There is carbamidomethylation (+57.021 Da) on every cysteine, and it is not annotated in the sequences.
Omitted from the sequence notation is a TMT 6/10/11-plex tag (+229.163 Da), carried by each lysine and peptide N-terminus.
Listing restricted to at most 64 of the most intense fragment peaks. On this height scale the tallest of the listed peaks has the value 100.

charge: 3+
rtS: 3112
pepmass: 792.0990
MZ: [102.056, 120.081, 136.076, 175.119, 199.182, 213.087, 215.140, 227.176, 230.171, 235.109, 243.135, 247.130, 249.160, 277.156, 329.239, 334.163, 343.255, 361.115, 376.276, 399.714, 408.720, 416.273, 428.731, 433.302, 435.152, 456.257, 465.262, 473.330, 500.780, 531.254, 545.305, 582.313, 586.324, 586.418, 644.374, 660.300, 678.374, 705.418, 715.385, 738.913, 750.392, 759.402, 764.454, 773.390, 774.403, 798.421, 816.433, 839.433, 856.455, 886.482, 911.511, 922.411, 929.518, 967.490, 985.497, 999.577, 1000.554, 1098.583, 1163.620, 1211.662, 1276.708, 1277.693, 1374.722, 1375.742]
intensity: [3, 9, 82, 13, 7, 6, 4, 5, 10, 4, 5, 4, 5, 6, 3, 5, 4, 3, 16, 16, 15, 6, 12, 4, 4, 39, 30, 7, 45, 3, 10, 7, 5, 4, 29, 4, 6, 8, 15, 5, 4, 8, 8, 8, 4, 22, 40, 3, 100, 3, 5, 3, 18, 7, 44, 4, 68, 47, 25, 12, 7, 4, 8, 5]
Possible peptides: {"VEGAETLAYLIEPDVELQR": 0.99}
Modifications: only the fixed ones; Elemental formula: C103[13C]4H173N24[15N]O35; Precursor error: +5.1 ppm; Bond coverage: 13 of 18; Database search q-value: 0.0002; Measured neutral mass: 2373.275 Da; Residues whose order the peaks leave open: E2-E5, E16-Q18
Annotation:
175.119	y1+
545.305	y4+
644.374	y5+
759.402	y6+
856.455	y7+
428.731	y7++
985.497	y8+
1098.583	y9+
1211.662	y10+
1374.722	y11+
329.239	b1+
715.385	b5+
816.433	b6+
929.518	b7+
1000.554	b8+
1163.620	b9+
1276.708	b10+
839.433	y7-NH3+
967.490	y8-H2O+
798.421	b6-H2O+
911.511	b7-H2O+
199.182	internal-LI-CO
213.087	internal-PD
215.140	internal-TL
227.176	internal-LI
235.109	internal-AY
243.135	internal-IE
249.160	internal-YL-CO
277.156	internal-YL
102.056	immonium E
136.076	immonium Y
230.171	cleaved tag

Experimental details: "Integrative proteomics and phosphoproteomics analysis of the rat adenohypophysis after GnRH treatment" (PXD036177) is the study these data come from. In terms of species, the sample is from Rattus norvegicus. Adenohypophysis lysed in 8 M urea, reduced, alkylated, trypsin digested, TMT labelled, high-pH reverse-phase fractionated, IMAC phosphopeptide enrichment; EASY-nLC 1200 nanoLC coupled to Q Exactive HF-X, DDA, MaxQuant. Cleaved with trypsin. Method used for fragmentation: HCD.